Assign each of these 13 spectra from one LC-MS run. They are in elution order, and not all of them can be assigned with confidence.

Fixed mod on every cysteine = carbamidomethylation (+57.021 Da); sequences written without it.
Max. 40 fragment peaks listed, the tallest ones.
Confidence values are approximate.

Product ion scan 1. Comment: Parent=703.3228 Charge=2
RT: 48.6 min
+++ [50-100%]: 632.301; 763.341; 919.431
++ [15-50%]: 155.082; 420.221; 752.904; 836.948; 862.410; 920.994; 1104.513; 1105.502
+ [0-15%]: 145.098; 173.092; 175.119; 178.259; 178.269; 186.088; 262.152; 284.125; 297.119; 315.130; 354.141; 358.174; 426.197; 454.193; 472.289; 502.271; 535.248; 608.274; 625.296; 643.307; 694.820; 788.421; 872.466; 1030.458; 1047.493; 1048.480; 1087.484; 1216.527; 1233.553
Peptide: ATQGQ(+0.98)GVMPDGTSR [50%] or ATQ(+0.98)GQGVMPDGTSR [45%]
The doubt is over which residue is modified.
Measured neutral mass: 1404.631 Da
Marked peaks for the first candidate: [(632.30, "y6"), (919.43, "y9"), (763.34, "y7"), (420.22, "y4"), (1105.50, "y11"), (862.41, "y8"), (155.08, "b2-H2O"), (175.12, "y1"), (284.13, "b3-NH3"), (173.09, "b2"), (1048.48, "y10"), (1233.55, "y12"), (145.10, "a2"), (625.30, "b7-H2O"), (186.09, "internal QG"), (608.27, "y12-H2O^2+"), (315.13, "internal QGQ(+0.98)"), (1216.53, "y12-NH3"), (1030.46, "y10-H2O"), (1087.48, "y11-H2O"), (535.25, "y5"), (262.15, "y2"), (643.31, "b7"), (358.17, "b4")]

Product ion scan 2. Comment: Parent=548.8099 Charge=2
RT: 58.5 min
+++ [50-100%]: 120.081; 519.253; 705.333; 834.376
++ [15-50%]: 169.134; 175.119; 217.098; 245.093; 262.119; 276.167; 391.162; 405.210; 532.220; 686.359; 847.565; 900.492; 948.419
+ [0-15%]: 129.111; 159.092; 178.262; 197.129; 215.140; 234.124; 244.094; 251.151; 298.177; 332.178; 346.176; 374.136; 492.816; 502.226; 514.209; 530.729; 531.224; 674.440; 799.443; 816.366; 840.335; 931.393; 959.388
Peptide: PVTISAANAPR [70%]
Measured neutral mass: 1095.605 Da
Marked peaks: [(900.49, "y9"), (686.36, "y7"), (175.12, "y1"), (169.13, "a2"), (197.13, "b2"), (799.44, "y8"), (298.18, "b3")]

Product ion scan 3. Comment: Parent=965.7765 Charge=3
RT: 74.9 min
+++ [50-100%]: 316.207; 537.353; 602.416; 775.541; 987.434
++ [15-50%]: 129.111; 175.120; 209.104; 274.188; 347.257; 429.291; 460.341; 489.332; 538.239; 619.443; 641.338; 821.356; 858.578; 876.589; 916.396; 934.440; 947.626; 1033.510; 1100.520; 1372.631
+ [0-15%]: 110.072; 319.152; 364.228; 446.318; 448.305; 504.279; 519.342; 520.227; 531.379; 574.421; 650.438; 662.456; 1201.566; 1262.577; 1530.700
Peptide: HAQNSPGELVNDTGTGNTIACDHTEVR picked at isotope +2 [98%]
Chemical formula: C116H185N39O46S | Calculated monoisotopic mass: 2892.3057 Da | Backbone bonds with an ion: 16 of 26 | Measured neutral mass: 2894.308 Da (M+2 peak)
Marked peaks: [(987.43, "y8"), (934.44, "b9"), (209.10, "b2"), (641.34, "y5"), (821.36, "b8"), (1033.51, "b10"), (538.24, "b5"), (1100.52, "y9"), (916.40, "y7"), (274.19, "y2"), (175.12, "y1"), (1372.63, "y12"), (110.07, "H immonium"), (1201.57, "y10"), (319.15, "b3-H2O"), (504.28, "y4"), (520.23, "b5-H2O"), (1530.70, "y14"), (1262.58, "b12")]

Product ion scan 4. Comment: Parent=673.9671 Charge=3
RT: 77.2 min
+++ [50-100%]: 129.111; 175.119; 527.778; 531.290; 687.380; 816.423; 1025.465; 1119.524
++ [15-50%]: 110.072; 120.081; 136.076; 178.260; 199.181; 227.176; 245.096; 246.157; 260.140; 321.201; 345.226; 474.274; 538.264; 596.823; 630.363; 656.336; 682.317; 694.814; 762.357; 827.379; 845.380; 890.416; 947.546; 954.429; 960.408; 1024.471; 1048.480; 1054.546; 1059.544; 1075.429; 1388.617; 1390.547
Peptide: HIDTASGYDN(+0.98)EEGVGEGIR [98%]
Chemical formula: C83H126N24O35 | Calculated monoisotopic mass: 2018.8817 Da | Backbone bonds with an ion: 11 of 18 | Measured neutral mass: 2018.879 Da
Marked peaks: [(531.29, "y5"), (687.38, "y7"), (175.12, "y1"), (816.42, "y8"), (136.08, "Y immonium"), (110.07, "H immonium"), (682.32, "b7"), (960.41, "b9"), (845.38, "b8"), (345.23, "y3"), (538.26, "b5"), (1390.55, "b13"), (1075.43, "b10"), (630.36, "y6")]

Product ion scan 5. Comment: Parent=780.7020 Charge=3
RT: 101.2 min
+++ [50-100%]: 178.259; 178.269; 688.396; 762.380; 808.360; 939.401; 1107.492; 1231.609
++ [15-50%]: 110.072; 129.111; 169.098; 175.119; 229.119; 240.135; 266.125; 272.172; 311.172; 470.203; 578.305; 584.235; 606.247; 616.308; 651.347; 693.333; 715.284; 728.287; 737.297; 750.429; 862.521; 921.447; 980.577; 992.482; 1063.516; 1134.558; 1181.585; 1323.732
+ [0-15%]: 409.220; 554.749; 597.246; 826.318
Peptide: IDEMGHQQPAPAAAIDDGAFQR picked at isotope +2 [99%]
Chemical formula: C99H152N30O34S | Calculated monoisotopic mass: 2337.0808 Da | Backbone bonds with an ion: 11 of 21 | Measured neutral mass: 2339.084 Da (M+2 peak)
Marked peaks: [(1231.61, "y12"), (808.36, "y7"), (939.40, "b8"), (1107.49, "b10"), (921.45, "y8"), (578.31, "y5"), (992.48, "y9"), (1063.52, "y10"), (175.12, "y1"), (693.33, "y6"), (311.17, "internal APAA"), (240.14, "internal APA"), (169.10, "internal PA"), (110.07, "H immonium"), (1134.56, "y11"), (229.12, "b2"), (470.20, "b8^2+"), (266.13, "internal HQ"), (616.31, "y12^2+")]

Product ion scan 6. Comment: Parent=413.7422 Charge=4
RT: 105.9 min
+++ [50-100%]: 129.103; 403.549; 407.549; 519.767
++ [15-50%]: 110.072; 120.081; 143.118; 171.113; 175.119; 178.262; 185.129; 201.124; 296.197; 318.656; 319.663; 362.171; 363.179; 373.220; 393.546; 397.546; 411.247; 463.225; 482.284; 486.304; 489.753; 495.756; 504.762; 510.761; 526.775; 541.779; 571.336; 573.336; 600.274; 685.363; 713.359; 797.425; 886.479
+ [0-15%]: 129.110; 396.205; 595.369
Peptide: AVGRPIFLSDLAVHR picked at isotope +1 [90%]
Chemical formula: C75H123N23O19 | Calculated monoisotopic mass: 1649.9366 Da | Backbone bonds with an ion: 6 of 14 | Measured neutral mass: 1650.940 Da (M+1 peak)
Marked peaks: [(143.12, "a2"), (175.12, "y1"), (482.28, "y4"), (110.07, "H immonium"), (171.11, "b2"), (120.08, "F immonium"), (411.25, "y3"), (797.43, "y7"), (595.37, "y5")]

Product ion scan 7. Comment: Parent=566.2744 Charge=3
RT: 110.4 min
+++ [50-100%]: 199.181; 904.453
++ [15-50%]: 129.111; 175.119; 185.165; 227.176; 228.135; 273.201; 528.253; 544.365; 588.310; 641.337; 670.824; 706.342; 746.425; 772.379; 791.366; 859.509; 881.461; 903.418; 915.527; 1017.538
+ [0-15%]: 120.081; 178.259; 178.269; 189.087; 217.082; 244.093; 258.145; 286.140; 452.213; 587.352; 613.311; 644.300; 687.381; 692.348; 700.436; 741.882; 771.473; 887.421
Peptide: N(+0.98)GLADCALGHVAVEGGR [85%]
Chemical formula: C69H113N23O25S | Calculated monoisotopic mass: 1695.7999 Da | Backbone bonds with an ion: 7 of 16 | Measured neutral mass: 1695.801 Da
Marked peaks: [(706.34, "y14^2+"), (670.82, "y13^2+"), (881.46, "y9"), (175.12, "y1"), (588.31, "y6"), (613.31, "y12^2+"), (687.38, "y7"), (244.09, "internal EGG"), (286.14, "b3"), (258.15, "a3")]

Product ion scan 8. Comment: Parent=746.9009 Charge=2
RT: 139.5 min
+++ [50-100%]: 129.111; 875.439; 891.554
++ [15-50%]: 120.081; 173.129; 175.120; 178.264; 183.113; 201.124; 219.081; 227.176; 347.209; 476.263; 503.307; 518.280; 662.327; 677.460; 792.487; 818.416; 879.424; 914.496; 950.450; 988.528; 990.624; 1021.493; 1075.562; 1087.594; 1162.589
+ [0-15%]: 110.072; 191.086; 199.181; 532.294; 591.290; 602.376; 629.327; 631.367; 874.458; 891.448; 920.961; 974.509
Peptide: LLMLAASYPEVER picked at isotope +1 [85%]
Chemical formula: C67H110N16O20S | Calculated monoisotopic mass: 1490.7803 Da | Backbone bonds with an ion: 5 of 12 | Measured neutral mass: 1491.787 Da (M+1 peak)
Marked peaks: [(175.12, "y1"), (1021.49, "y9"), (227.18, "b2"), (879.42, "y7"), (199.18, "a2"), (629.33, "y5")]

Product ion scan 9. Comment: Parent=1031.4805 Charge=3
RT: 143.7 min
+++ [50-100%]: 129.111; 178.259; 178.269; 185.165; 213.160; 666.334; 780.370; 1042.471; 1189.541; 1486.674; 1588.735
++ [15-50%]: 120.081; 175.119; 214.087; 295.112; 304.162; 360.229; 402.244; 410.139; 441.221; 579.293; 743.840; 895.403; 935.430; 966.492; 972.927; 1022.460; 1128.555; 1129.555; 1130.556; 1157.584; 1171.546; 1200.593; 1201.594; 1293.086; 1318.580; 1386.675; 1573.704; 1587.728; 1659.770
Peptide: VIFM(+15.99)DQGQIVEQNSPAEFFDNPQHER picked at isotope +1 [99%]
Chemical formula: C135H199N37O45S | Calculated monoisotopic mass: 3090.4141 Da | Backbone bonds with an ion: 18 of 25 | Measured neutral mass: 3091.420 Da (M+1 peak)
Marked peaks: [(1486.67, "y12"), (185.17, "a2"), (666.33, "y5"), (780.37, "y6"), (213.16, "b2"), (1189.54, "y9"), (1042.47, "y8"), (1588.74, "b14-NH3"), (175.12, "y1"), (1130.56, "b10-NH3"), (895.40, "y7"), (743.84, "y12^2+"), (410.14, "internal FM(+15.99)D"), (1022.46, "y17^2+"), (1318.58, "y10"), (935.43, "b8"), (360.23, "b3"), (972.93, "y16^2+"), (120.08, "F immonium"), (295.11, "internal FM(+15.99)"), (441.22, "y3"), (1293.09, "y22^2+"), (1573.70, "y13"), (304.16, "y2"), (1171.55, "y20^2+"), (1386.68, "b12-H2O")]

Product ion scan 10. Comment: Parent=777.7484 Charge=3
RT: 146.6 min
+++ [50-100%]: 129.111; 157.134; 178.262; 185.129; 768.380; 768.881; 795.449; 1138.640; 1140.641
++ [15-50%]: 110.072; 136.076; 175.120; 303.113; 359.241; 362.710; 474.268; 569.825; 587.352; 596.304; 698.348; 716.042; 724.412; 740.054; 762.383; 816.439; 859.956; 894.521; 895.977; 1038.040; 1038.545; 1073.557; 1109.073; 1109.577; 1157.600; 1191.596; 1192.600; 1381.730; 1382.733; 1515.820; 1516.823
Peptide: LAAGDLASHINEPFVAHLDALR picked at isotope +1 [99%]
Chemical formula: C104H164N30O31 | Calculated monoisotopic mass: 2329.2179 Da | Backbone bonds with an ion: 14 of 21 | Measured neutral mass: 2330.223 Da (M+1 peak)
Marked peaks: [(1138.64, "y10"), (185.13, "b2"), (795.45, "y7"), (157.13, "a2"), (175.12, "y1"), (1073.56, "y20^2+"), (724.41, "y6"), (587.35, "y5"), (110.07, "H immonium"), (1192.60, "b12"), (1382.73, "y12 isotope"), (1109.58, "y21^2+ isotope"), (1381.73, "y12"), (1038.55, "y19^2+ isotope"), (362.71, "y6^2+"), (569.83, "y10^2+"), (359.24, "y3"), (816.44, "y14^2+"), (894.52, "y8"), (859.96, "y15^2+"), (474.27, "y4"), (716.04, "y20^3+"), (1038.04, "y19^2+"), (1109.07, "y21^2+")]

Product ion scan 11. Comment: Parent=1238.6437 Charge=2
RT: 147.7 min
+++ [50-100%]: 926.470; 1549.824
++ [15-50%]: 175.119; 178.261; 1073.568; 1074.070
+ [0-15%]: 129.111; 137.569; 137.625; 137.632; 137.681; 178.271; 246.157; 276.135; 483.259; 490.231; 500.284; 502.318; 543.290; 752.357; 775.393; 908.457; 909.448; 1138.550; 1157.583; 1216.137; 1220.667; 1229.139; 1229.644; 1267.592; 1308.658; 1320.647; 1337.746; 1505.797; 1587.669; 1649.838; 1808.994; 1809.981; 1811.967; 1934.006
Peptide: TLDGRPGITALIEPDPTNNPLDR picked at isotope +1 [90%]
Chemical formula: C106H175N31O37 | Calculated monoisotopic mass: 2474.2765 Da | Backbone bonds with an ion: 7 of 22 | Measured neutral mass: 2475.273 Da (M+1 peak)
Marked peaks: [(926.47, "y8"), (1549.82, "b15"), (1074.07, "y20^2+ isotope"), (175.12, "y1"), (1073.57, "y20^2+"), (1337.75, "b13"), (1138.55, "y10"), (1229.64, "precursor-NH3^2+"), (543.29, "b5"), (1229.14, "precursor-H2O^2+"), (500.28, "y4"), (909.45, "y8-NH3"), (908.46, "y8-H2O"), (483.26, "y4-NH3"), (1267.59, "y11")]

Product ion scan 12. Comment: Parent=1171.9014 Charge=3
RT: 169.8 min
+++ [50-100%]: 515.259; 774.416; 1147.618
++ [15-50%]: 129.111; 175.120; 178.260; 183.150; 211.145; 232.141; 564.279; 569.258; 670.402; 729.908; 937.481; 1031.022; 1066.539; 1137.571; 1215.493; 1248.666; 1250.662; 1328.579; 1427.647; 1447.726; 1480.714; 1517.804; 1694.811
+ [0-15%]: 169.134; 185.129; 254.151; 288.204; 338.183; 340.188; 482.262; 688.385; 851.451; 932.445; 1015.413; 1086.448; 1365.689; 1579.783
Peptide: DDYGVQEAHAEIVPLENDPTATPLYPLPEYR picked at isotope +1 [90%]
Chemical formula: C158H234N38O53 | Calculated monoisotopic mass: 3511.6783 Da | Backbone bonds with an ion: 13 of 30 | Measured neutral mass: 3512.682 Da (M+1 peak)
Marked peaks: [(1147.62, "y9"), (774.42, "y6"), (1427.65, "b13"), (569.26, "internal PLEND"), (1328.58, "b12"), (1215.49, "b11"), (1248.67, "y10"), (564.28, "y4"), (937.48, "y7"), (1517.80, "y13"), (211.15, "internal PL"), (175.12, "y1"), (183.15, "internal PL-CO"), (338.18, "y2"), (1015.41, "b9"), (1086.45, "b10"), (340.19, "internal PLE")]

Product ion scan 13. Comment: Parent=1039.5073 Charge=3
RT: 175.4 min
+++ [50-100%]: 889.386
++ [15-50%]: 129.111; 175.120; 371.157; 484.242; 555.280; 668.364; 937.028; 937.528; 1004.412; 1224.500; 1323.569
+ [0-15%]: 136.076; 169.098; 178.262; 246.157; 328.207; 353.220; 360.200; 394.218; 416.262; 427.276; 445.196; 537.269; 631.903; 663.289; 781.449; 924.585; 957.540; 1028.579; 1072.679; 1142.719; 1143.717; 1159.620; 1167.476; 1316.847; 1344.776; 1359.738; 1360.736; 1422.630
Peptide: DSPAIAIIQTLQDAGAQVVGYDPEGMDNAR picked at isotope +1 [99%]
Chemical formula: C132H211N37O48S | Calculated monoisotopic mass: 3114.4928 Da | Backbone bonds with an ion: 15 of 29 | Measured neutral mass: 3115.500 Da (M+1 peak)
Marked peaks: [(889.39, "y8"), (1224.50, "y11"), (1323.57, "y12"), (555.28, "b6"), (668.36, "b7"), (371.16, "b4"), (175.12, "y1"), (1004.41, "y9"), (484.24, "b5"), (360.20, "y3"), (663.29, "y6"), (781.45, "b8"), (1167.48, "y10"), (136.08, "Y immonium"), (246.16, "y2"), (169.10, "internal PA"), (537.27, "b6-H2O"), (445.20, "y8^2+"), (353.22, "internal PAIA"), (1422.63, "y13")]

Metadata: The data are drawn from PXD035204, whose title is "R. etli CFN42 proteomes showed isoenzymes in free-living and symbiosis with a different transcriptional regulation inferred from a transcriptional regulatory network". Sample origin: Rhizobium etli CFN 42. Recorded for this sample: strain: CFN42; material: free-living cells; setting: free-living culture; time: 6 h growth; medium: minimal medium with ammonium chloride and succinate. Proteolysis was carried out with trypsin. Tandem mass spectra were obtained on LTQ by means of HCD fragmentation.